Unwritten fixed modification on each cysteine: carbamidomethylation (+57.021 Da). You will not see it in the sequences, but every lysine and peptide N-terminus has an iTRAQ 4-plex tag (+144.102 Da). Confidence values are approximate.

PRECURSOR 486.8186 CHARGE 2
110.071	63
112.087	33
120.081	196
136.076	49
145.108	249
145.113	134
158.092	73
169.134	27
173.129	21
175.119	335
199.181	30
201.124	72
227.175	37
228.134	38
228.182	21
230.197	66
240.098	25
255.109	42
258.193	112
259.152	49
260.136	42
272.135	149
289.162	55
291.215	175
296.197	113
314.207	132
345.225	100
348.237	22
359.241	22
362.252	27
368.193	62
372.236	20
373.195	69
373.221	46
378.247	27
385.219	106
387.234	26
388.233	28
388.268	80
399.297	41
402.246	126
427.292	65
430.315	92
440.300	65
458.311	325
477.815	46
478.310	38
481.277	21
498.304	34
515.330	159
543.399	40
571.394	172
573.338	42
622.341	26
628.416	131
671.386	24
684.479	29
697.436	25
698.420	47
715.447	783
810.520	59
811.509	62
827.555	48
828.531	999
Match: LSLILNR 0.90; LSLIINR 0.05
These differ only by I and L, which have the same mass.
Chemical formula: C41[13C]3H81N12[15N]O11 | Share of listed intensity explained: 60% | Cleavages seen: 6 of 6
Fragment assignments under the best match:
  175.119 y1
  289.162 y2
  402.246 y3
  515.330 y4
  628.416 y5
  715.447 y6
  258.193 b1
  345.225 b2
  458.311 b3
  571.394 b4
  684.479 b5
  158.092 y1-NH3
  272.135 y2-NH3
  385.219 y3-NH3
  498.304 y4-NH3
  697.436 y6-H2O
  698.420 y6-NH3
  440.300 b3-H2O
  230.197 a1
  430.315 a3
  543.399 a4
  477.815 p-H2O^2
  478.310 p-NH3^2
  173.129 internal SL-CO
  199.181 internal LI-CO
  201.124 internal SL
  227.175 internal LI
  228.134 internal LN
  296.197 internal SLI-H2O
  314.207 internal SLI
  427.292 internal SLIL
  112.087 immonium R-NH3
  145.108 cleaved tag

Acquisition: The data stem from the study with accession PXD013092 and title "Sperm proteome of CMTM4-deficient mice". Organism(s): Mus musculus. Experimental condition: material: sperm; itraq mix: Cmtm4 knockout and wild type. The proteins underwent trypsin digestion. Analysis was carried out on Q Exactive.